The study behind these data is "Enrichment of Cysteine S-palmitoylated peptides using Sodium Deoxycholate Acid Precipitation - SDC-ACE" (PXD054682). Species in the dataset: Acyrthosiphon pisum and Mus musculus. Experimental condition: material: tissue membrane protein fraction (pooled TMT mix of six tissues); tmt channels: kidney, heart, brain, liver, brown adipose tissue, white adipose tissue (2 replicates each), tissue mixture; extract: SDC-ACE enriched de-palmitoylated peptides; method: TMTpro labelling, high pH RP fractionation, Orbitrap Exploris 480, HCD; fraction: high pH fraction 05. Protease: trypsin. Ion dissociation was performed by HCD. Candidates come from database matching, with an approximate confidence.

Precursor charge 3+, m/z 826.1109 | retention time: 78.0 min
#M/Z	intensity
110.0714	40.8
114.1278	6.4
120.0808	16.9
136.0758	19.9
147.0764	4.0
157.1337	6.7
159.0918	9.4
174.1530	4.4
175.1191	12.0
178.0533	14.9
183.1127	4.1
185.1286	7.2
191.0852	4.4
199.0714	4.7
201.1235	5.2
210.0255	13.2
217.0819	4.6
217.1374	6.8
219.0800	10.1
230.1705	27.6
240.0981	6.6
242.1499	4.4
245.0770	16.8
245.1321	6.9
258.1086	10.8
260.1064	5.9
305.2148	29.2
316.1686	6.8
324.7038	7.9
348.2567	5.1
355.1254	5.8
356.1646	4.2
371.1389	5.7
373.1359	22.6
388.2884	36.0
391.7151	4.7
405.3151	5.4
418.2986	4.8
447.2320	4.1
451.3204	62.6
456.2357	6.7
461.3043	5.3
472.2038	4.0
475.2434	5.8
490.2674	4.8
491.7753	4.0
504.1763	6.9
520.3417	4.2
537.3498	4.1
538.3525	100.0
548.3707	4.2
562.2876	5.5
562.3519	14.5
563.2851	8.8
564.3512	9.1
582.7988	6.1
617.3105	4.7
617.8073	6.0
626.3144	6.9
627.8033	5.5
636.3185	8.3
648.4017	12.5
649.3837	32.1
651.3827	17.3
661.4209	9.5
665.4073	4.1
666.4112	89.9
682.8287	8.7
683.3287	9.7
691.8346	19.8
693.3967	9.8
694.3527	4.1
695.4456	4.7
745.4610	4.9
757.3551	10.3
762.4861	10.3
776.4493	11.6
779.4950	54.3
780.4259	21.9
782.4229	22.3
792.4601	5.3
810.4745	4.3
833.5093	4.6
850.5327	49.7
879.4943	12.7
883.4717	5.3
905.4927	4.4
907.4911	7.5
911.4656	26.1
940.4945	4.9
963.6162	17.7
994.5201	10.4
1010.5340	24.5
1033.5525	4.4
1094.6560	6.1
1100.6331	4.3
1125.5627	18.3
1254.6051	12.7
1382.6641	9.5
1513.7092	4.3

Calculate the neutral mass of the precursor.
(m/z − 1.00728) × 3 = 2475.311 Da.

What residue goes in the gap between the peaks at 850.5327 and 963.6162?
Measured gap 113.0835 versus residue mass 113.0841: a match to leucine or isoleucine (L/I).

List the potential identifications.
MSMK[TMTpro]EVDEQMLAIQSK[TMTpro]
Conf.: very high, 99%

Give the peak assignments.
internal-LA-CO at 157.1337, internal-LA at 185.1286, a2 at 191.0852, internal-DE-CO at 217.0819, internal-ML-CO at 217.1374, b2 at 219.0800, internal-EQ-H2O at 240.0981, internal-IQ at 242.1499, internal-DE at 245.0770, internal-ML at 245.1321, internal-EQ at 258.1086, internal-QM at 260.1064, intact tag at 305.2148, internal-MLA at 316.1686, y3-H2O++ at 324.7038, internal-DEQ-H2O at 355.1254, internal-DEQ at 373.1359, b4++ at 391.7151, b5-H2O++ at 447.2320, y1 at 451.3204, b5++ at 456.2357, internal-VDEQ at 472.2038, internal-DEQM at 504.1763, y2-H2O at 520.3417, y2 at 538.3525, internal-K[TMTpro]E at 562.3519, b7++ at 563.2851, internal-MK[TMTpro] at 564.3512, b8++ at 627.8033, y3-H2O at 648.4017, y3-NH3 at 649.3837, internal-SMK[TMTpro] at 651.3827, internal-K[TMTpro]EV at 661.4209, y3 at 666.4112, b9-H2O++ at 682.8287, b9-H2O++ M+1 at 683.3287, b9++ at 691.8346, internal-MK[TMTpro]E at 693.3967, b10++ at 757.3551, internal-K[TMTpro]EVD at 776.4493, y4 at 779.4950, internal-SMK[TMTpro]E at 780.4259, b4 at 782.4229, internal-MK[TMTpro]EV at 792.4601, y5-NH3 at 833.5093, y5 at 850.5327, a5 at 883.4717, b5 at 911.4656, y6 at 963.6162, b6 at 1010.5340, y7 at 1094.6560, b7 at 1125.5627, b8 at 1254.6051, b9 at 1382.6641, b10 at 1513.7092